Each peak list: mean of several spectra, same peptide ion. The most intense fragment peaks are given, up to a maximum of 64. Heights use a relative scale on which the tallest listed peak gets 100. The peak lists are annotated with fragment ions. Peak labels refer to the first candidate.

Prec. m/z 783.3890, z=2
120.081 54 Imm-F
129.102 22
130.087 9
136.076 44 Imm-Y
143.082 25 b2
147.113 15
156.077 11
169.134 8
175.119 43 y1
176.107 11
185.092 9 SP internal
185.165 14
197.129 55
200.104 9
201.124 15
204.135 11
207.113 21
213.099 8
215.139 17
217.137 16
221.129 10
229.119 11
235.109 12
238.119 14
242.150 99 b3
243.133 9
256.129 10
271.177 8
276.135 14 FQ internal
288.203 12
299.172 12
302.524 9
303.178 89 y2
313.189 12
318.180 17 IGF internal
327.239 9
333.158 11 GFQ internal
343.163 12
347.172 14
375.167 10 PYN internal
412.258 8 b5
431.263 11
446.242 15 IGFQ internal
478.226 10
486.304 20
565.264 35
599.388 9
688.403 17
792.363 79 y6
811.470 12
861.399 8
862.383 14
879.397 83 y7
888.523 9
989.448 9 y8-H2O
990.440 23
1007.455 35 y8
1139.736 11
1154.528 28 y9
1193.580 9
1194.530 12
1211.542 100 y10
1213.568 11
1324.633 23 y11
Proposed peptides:
  AAVIGFQSPYNDQR	99%
Modified residues: none; Share of listed intensity explained: 57%; Bond coverage: 9 of 13; Residues the ladder does not order: P9-D12

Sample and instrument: The sample material stems from Escherichia coli. Precursors were fragmented using HCD.